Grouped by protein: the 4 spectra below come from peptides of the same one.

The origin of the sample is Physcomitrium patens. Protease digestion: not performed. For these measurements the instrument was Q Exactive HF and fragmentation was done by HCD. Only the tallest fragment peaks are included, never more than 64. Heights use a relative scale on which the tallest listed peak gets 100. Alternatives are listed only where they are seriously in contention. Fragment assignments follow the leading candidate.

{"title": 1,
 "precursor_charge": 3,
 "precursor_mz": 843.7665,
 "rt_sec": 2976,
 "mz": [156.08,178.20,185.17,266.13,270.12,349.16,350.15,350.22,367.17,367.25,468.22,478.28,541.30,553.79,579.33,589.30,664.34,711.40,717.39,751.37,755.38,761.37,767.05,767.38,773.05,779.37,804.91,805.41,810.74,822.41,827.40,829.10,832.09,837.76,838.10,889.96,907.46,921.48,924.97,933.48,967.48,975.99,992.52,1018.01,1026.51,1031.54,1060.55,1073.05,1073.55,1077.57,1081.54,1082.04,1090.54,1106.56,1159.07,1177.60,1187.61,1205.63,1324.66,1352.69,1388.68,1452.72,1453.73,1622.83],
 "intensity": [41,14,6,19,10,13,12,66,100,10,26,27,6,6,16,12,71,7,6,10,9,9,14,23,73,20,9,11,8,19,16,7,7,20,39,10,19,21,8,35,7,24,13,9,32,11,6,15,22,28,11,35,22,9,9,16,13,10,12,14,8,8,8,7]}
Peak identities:
- y(1) +H, 156.08
- y(2) +N, 270.12
- y(3) +P, 367.17
- y(4) +T, 468.22
- y(6) +PV, 664.34
- y(7) +D, 779.37
- y(8) +K, 907.46
- y(10) +GL, 1077.57
- y(11) +Q, 1205.63
- y(12) +F, 1352.69
- y(15)^2+ +ANA, 804.91
- y(17)^2+ +AV, 889.96
- y(19)^2+ +GD, 975.99
- y(20)^2+ +T, 1026.51
- y(21)^2+ +Q, 1090.54
- y(22)^2+ +H, 1159.07
- y(22)^3+, 773.05
- y(23)^3+ +L, 810.74
- b(3) +VLH, 350.22
- b(4) +Q, 478.28
- b(5) +T, 579.33
- b(7) +GD, 751.37
- b(8) +A, 822.41
- b(9) +V, 921.48
- b(10) +A, 992.52
- b(11) +N, 1106.56
- b(11)^2+, 553.79
- b(12) +A, 1177.60
- b(12)^2+, 589.30
- b(13) +F, 1324.66
- b(14) +Q, 1452.72
- b(15)^2+ +G, 755.38
- b(16) +L, 1622.83
- b(18)^2+ +KD, 933.48
- b(20)^2+ +PV, 1031.54
- b(23)^2+ +TPN, 1187.61
- y(3)-H2O, 349.16
- y(3)-NH3, 350.15
- y(10)-NH3, 1060.55
- y(20)-NH3^2+, 1018.01
- y(21)-H2O^2+, 1081.54
- b(18)-NH3^2+, 924.97
- b(21)-H2O^2+, 1073.05
- b(21)-NH3^2+, 1073.55
- a(2), 185.17
- prec-H2O^3+, 837.76
- prec-NH3^3+, 838.10
- int HQ, 266.13
- y(15)^2+ M+1, 805.41
- b(14) M+1, 1453.73
Call: VLHQTGDAVANAFQGLKDPVTPNH
Chance of being right: 99%

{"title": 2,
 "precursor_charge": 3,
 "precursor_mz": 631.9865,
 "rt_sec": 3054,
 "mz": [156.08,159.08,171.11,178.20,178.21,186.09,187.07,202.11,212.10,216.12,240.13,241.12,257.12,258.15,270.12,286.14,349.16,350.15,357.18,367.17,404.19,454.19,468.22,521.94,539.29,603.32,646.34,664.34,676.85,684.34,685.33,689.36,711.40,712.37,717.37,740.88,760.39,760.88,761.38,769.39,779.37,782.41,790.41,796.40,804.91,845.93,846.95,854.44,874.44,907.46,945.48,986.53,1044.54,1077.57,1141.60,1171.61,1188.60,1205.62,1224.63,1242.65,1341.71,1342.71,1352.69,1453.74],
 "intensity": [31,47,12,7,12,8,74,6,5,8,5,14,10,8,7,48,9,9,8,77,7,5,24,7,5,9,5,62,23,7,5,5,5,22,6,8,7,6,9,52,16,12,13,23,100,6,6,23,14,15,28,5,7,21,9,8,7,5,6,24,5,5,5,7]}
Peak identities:
- y(1) +H, 156.08
- y(2) +N, 270.12
- y(3) +P, 367.17
- y(4) +T, 468.22
- y(6) +PV, 664.34
- y(7) +D, 779.37
- y(8) +K, 907.46
- y(10) +GL, 1077.57
- y(10)^2+, 539.29
- y(11) +Q, 1205.62
- y(11)^2+, 603.32
- y(12) +F, 1352.69
- y(12)^2+, 676.85
- y(13)^2+ +A, 712.37
- y(14)^2+ +N, 769.39
- y(15)^2+ +A, 804.91
- y(16)^2+ +V, 854.44
- b(2) +DA, 187.07
- b(3) +V, 286.14
- b(4) +A, 357.18
- y(3)-H2O, 349.16
- y(3)-NH3, 350.15
- y(11)-NH3, 1188.60
- y(14)-H2O^2+, 760.39
- y(14)-NH3^2+, 760.88
- y(15)-NH3^2+, 796.40
- y(16)-NH3^2+, 845.93
- b(5)-NH3, 454.19
- a(2), 159.08
- a(3), 258.15
- int AV, 171.11
- int AN, 186.09
- int PN, 212.10
- int ANA, 257.12
- int ANAF, 404.19
- y(14)-NH3^2+ M+1, 761.38
Call: DAVANAFQGLKDPVTPNH
Chance of being right: 99%

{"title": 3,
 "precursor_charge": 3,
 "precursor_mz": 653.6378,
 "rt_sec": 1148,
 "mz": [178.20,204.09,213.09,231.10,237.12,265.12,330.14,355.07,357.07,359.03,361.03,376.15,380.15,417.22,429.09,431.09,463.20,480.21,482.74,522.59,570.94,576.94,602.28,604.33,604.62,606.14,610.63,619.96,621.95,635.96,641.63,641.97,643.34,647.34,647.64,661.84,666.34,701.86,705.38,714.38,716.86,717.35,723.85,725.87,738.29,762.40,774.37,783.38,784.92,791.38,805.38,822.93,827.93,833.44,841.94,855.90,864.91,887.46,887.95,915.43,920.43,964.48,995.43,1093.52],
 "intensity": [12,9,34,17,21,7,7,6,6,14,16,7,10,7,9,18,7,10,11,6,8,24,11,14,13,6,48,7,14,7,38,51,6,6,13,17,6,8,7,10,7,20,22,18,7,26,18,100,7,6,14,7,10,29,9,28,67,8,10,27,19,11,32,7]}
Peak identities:
- y(6), 705.38
- y(7) +G, 762.40
- y(8) +A, 833.44
- y(8)^2+, 417.22
- y(9) +M, 964.48
- y(9)^2+, 482.74
- y(10) +E, 1093.52
- y(12)^2+ +TK, 661.84
- y(13)^2+ +Q, 725.87
- y(14)^2+ +D, 783.38
- y(14)^3+, 522.59
- y(15)^2+ +Y, 864.91
- y(15)^3+, 576.94
- y(16)^2+ +T, 915.43
- y(16)^3+, 610.63
- b(2) +[Acetyl]-ST, 231.10
- b(6), 738.29
- b(8) +KE, 995.43
- b(14)^2+, 791.38
- b(15)^2+ +E, 855.90
- b(16)^2+ +E, 920.43
- y(13)-H2O^2+, 716.86
- y(13)-NH3^2+, 717.35
- y(14)-H2O^2+, 774.37
- b(2)-H2O, 213.09
- b(3)-H2O, 376.15
- prec-H2O^3+, 647.64
- int TY-CO, 237.12
- int TY, 265.12
- int TYD, 380.15
Call: [Acetyl]-STYDQTKEMAGKKAEET
Chance of being right: 99%

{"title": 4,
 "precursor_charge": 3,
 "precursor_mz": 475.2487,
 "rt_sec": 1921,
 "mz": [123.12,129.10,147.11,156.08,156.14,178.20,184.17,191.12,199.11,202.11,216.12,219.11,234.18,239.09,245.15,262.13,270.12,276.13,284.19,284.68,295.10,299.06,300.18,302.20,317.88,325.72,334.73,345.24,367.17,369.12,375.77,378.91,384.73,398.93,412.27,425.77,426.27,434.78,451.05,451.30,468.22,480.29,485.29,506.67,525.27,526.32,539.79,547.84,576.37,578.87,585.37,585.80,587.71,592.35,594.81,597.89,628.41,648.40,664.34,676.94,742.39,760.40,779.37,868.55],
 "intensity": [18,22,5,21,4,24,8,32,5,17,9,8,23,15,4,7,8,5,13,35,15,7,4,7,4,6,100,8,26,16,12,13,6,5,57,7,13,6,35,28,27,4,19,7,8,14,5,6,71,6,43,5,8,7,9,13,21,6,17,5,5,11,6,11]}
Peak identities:
- y(1) +H, 156.08
- y(2) +N, 270.12
- y(3) +P, 367.17
- y(4) +T, 468.22
- y(6) +PV, 664.34
- y(7) +D, 779.37
- b(2) +AF, 219.11
- b(7), 760.40
- y(11)-NH3^2+, 594.81
- b(7)-H2O, 742.39
- a(2), 191.12
Call: AFQGLKDPVTPNH
Chance of being right: 99%

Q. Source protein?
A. Uncharacterized protein (LOC112289949, A9SU24).

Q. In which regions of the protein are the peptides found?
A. STYDQTKEMAGKKAEET (2-18), VLHQTGDAVANAFQGLKDPVTPNH (185-208), DAVANAFQGLKDPVTPNH (191-208), AFQGLKDPVTPNH (196-208).

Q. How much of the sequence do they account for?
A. 41/208 residues (20%).